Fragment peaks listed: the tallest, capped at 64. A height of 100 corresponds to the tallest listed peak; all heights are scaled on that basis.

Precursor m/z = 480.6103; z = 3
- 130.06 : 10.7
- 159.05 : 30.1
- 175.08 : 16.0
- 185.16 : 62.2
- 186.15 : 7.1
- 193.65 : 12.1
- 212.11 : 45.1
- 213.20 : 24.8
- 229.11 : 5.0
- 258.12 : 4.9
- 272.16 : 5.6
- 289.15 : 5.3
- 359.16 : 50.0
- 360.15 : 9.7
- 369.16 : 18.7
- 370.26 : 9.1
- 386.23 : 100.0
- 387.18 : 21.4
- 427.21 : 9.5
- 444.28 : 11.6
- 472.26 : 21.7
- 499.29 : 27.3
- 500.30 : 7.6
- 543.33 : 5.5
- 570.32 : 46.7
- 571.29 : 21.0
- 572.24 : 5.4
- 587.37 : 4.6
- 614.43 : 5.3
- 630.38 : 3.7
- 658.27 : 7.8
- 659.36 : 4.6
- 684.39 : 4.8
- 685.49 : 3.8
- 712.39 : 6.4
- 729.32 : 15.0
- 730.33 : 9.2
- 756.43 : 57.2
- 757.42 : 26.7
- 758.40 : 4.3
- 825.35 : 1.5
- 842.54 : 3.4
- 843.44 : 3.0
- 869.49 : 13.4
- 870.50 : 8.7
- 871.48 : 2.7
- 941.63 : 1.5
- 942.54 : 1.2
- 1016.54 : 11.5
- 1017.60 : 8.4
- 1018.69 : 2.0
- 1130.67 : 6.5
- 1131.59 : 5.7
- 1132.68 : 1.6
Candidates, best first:
1. LVPNFLWAIPNR - 99%
Theoretical neutral mass: 1438.8085 Da
Cleavages seen: 10 of 11
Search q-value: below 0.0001
Taxon: Mus musculus
Labelled peaks:
- 130.06 : 10.7 <?>
- 159.05 : 30.1 <W immonium>
- 175.08 : 16.0 <y1+>
- 185.16 : 62.2 <a2+>
- 186.15 : 7.1 <?>
- 193.65 : 12.1 <y3++>
- 212.11 : 45.1 <?>
- 213.20 : 24.8 <?>
- 229.11 : 5.0 <?>
- 258.12 : 4.9 <?>
- 272.16 : 5.6 <y2-NH3+>
- 289.15 : 5.3 <y2+>
- 359.16 : 50.0 <?>
- 360.15 : 9.7 <?>
- 369.16 : 18.7 <y3-NH3+>
- 370.26 : 9.1 <?>
- 386.23 : 100.0 <y3+>
- 387.18 : 21.4 <y3+ 13C>
- 427.21 : 9.5 <?>
- 444.28 : 11.6 <?>
- 472.26 : 21.7 <?>
- 499.29 : 27.3 <y4+>
- 500.30 : 7.6 <y4+ 13C>
- 543.33 : 5.5 <a5+>
- 570.32 : 46.7 <y5+>
- 571.29 : 21.0 <?>
- 572.24 : 5.4 <?>
- 587.37 : 4.6 <?>
- 614.43 : 5.3 <y10++>
- 630.38 : 3.7 <?>
- 658.27 : 7.8 <?>
- 659.36 : 4.6 <?>
- 684.39 : 4.8 <b6+>
- 685.49 : 3.8 <?>
- 712.39 : 6.4 <?>
- 729.32 : 15.0 <?>
- 730.33 : 9.2 <?>
- 756.43 : 57.2 <y6+>
- 757.42 : 26.7 <y6+ 13C>
- 758.40 : 4.3 <?>
- 825.35 : 1.5 <?>
- 842.54 : 3.4 <?>
- 843.44 : 3.0 <?>
- 869.49 : 13.4 <y7+>
- 870.50 : 8.7 <?>
- 871.48 : 2.7 <?>
- 941.63 : 1.5 <b8+>
- 942.54 : 1.2 <b8+ 13C>
- 1016.54 : 11.5 <y8+>
- 1017.60 : 8.4 <y8+ 13C>
- 1018.69 : 2.0 <?>
- 1130.67 : 6.5 <y9+>
- 1131.59 : 5.7 <y9+ 13C>
- 1132.68 : 1.6 <?>

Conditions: The sample analysed here came from Mus musculus. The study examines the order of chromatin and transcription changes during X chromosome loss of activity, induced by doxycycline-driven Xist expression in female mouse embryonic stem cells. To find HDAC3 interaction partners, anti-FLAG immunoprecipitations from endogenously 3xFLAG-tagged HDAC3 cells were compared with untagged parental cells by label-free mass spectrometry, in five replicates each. Experimental condition: strain: TX1072 female embryonic stem cell line or derived clone; material: embryonic stem cell nuclear extract; extract: anti-FLAG immunoprecipitation, on-bead digest. Protease used: trypsin. How were the spectra acquired? On Orbitrap Fusion, using HCD. Expect fragment mass errors of up to 0.5 m/z.